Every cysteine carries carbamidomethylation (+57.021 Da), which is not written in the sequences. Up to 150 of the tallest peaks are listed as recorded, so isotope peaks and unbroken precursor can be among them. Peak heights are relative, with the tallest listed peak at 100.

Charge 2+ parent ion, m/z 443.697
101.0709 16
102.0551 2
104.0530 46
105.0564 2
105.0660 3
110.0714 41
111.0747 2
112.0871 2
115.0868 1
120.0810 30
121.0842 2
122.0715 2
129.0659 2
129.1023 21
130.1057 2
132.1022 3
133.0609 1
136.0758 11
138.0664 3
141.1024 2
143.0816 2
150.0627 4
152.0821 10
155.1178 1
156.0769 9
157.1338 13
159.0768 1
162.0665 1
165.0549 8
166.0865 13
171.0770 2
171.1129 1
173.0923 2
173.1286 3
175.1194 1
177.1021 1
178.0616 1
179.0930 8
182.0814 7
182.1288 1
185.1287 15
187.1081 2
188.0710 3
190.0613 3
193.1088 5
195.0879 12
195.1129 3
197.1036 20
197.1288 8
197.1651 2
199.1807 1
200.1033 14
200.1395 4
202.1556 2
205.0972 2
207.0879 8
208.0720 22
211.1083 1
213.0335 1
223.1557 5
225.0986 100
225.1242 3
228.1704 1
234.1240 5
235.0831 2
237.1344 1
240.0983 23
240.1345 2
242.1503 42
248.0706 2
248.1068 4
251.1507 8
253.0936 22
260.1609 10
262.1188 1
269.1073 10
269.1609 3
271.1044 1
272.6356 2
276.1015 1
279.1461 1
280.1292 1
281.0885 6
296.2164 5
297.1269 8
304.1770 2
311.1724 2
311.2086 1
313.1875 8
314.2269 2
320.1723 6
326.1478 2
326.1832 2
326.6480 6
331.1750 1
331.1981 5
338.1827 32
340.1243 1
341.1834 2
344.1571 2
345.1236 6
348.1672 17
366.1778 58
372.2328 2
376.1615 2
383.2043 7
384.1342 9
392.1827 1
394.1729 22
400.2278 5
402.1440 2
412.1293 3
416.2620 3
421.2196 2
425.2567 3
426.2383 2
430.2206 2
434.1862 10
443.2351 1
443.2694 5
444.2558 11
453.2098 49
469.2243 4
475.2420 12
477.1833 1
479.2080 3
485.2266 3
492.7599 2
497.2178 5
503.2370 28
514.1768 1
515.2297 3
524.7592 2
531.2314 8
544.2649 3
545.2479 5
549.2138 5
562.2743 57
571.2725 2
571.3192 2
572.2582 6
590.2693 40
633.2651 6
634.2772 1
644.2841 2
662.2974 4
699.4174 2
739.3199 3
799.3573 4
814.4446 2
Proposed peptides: {"SHIDHMF": "confident, 99%"}
PTMs: none | Chemical formula: C39H55N11O11S | Calculated mass: 885.3803 Da | Matched intensity: 49% | From protein: 2,3-bisphosphoglycerate-independent phosphoglycerate mutase (ipgm-1, G5EFZ1) | Residues: 148-154 | Order not shown by the fragments: none
Ion assignments:
104.0530  Imm-M
105.0564  Imm-M M+1
110.0714  Imm-H
111.0747  Imm-H M+1
120.0810  Imm-F
121.0842  Imm-F M+1
166.0865  y1
197.1036  a2
207.0879  b2-H2O
225.0986  b2
297.1269  y2
320.1723  b3-H2O
338.1827  b3
366.1778  int(HID)
384.1342  int(DHM)
434.1862  y3
453.2098  b4
497.2178  int(IDHM)
503.2370  int(HIDH)
549.2138  y4
562.2743  a5
572.2582  b5-H2O
590.2693  b5
644.2841  y5-H2O
662.2974  y5
799.3573  y6

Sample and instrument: The sample comes from Caenorhabditis elegans. Conditions of this sample: strain: syp-4::ha(ie29); gfp::cosa-1(meIs8); genotype: HA-tagged SYP-4, GFP-tagged COSA-1; material: meiotic nuclei from germline; time: young adult (48 hours after L1); medium: peptone-enriched nematode growth medium with E. coli OP50; treatment: bait: anti-HA antibody (SYP-4::HA); extract: anti-HA immunoprecipitation, in-gel digestion. Protease for the digest: chymotrypsin.